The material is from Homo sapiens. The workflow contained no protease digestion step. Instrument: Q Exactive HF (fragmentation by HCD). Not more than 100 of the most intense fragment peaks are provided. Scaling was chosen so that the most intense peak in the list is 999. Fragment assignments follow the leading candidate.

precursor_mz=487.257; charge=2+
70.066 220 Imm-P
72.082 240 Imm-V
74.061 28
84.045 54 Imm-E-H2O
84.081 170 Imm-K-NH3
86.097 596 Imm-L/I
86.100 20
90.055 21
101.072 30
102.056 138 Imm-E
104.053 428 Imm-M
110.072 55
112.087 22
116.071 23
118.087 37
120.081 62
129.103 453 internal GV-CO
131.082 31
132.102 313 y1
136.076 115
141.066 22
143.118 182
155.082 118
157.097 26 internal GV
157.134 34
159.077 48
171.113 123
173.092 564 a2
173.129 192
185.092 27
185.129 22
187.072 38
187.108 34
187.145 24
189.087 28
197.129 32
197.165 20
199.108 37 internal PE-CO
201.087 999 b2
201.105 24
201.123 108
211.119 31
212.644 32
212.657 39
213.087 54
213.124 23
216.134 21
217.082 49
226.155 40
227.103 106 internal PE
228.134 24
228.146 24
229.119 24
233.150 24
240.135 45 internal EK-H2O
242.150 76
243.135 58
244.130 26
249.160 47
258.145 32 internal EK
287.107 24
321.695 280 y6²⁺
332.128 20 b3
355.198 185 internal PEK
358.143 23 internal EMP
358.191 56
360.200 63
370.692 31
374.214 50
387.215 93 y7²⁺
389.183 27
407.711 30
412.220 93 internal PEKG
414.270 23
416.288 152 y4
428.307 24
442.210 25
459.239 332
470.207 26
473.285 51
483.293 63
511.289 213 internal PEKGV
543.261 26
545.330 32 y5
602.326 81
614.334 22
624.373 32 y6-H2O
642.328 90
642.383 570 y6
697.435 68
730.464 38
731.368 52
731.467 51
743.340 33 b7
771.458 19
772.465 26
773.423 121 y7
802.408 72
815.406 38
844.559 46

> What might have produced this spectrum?
  AEMPEKGVL (confidence 0.99)

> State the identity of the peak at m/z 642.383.
Ion: y6. m/z: 642.383. Corresponds to the last 6 residues (PEKGVL), charge 1+.

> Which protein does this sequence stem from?
Forkhead box protein O3B (FOXO3B, A0A2Z4LIS9), residues 6 to 14; number of other genes with the same peptide: 1.

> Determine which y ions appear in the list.
y1, y4, y5, y6 and y7.